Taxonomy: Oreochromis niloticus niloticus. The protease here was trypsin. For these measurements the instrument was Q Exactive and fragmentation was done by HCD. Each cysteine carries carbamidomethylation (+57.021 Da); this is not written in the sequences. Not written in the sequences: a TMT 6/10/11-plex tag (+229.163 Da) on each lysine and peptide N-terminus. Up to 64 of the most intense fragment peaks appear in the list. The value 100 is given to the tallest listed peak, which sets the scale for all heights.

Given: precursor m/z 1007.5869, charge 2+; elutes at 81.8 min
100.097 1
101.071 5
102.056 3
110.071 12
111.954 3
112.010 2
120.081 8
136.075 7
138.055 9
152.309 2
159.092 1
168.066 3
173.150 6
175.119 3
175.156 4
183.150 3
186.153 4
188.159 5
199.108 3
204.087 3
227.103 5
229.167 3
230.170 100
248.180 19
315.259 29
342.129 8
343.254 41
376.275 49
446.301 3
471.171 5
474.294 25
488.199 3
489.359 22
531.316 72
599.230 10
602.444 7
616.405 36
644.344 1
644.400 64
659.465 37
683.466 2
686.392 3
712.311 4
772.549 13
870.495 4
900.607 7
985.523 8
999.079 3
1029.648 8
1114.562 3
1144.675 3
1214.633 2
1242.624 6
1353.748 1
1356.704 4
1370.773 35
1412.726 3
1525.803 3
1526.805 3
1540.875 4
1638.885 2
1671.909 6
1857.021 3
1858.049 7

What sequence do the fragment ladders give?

A neutral mass of 2013.159 Da follows from the precursor at m/z 1007.5869 with charge 2+.

The y ions, taken from the C-terminus, build up from water plus a proton (19.018):
y1 376.275: +357.257 = K(+229.16)
y2 489.359: +113.084 = L/I
y3 602.444: +113.085 = L/I
y4 659.465: +57.021 = G
y5 772.549: +113.084 = L/I
y6 900.607: +128.058 = Q
y7 1029.648: +129.041 = E
y8 1144.675: +115.027 = D
y10 1370.773: +226.098 = a mass that would fit E + P
y12 1540.875: +170.102 = a mass that would fit A + V, or G + L/I
y13 1671.909: +131.034 = M
What is left from the last y ion to MH+: 342.26 = L/I with the terminal +229.16

b-ion ladder, read starting at the N-terminus, from a single proton (1.007):
b1 343.254: +342.247 = L/I with the terminal +229.16
b2 474.294: +131.040 = M
b3 531.316: +57.022 = G
b4 644.400: +113.084 = L/I
b6 870.495: +226.095 = a mass that would fit E + P
b7 985.523: +115.028 = D
b8 1114.562: +129.039 = E
b9 1242.624: +128.062 = Q
b11 1412.726: +170.102 = a mass that would fit A + V, or G + L/I
b12 1525.803: +113.077 = L/I
b13 1638.885: +113.082 = L/I
Taking water and the last b ion from MH+ leaves 357.27 = K(+229.16)

That gives LMGL[226.095 Da]DEQLGLLK; these steps do not settle the rest. L is written for L/I.

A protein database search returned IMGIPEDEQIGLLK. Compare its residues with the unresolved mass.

PE weighs 226.095, for the gap of 226.095.
Calculated mass 2013.159 Da; observed 2013.159 Da.

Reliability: 99%
Interpreted peaks: 101.071 Q immonium, 102.056 E immonium, 199.108 internal PE-CO, 227.103 internal PE, 230.170 intact tag, 315.259 a1, 342.129 internal PED, 343.254 b1, 376.275 y1, 446.301 a2, 471.171 internal PEDE, 474.294 b2, 489.359 y2, 531.316 b3, 599.230 internal PEDEQ, 602.444 y3, 616.405 a4, 644.400 b4, 659.465 y4, 712.311 internal PEDEQI, 772.549 y5, 870.495 b6, 900.607 y6, 985.523 b7, 999.079 precursor-NH3 2+, 1029.648 y7, 1114.562 b8, 1144.675 y8, 1214.633 a9, 1242.624 b9, 1353.748 y10-NH3, 1370.773 y10, 1412.726 b11, 1525.803 b12, 1526.805 b12 M+1, 1540.875 y12, 1638.885 b13, 1671.909 y13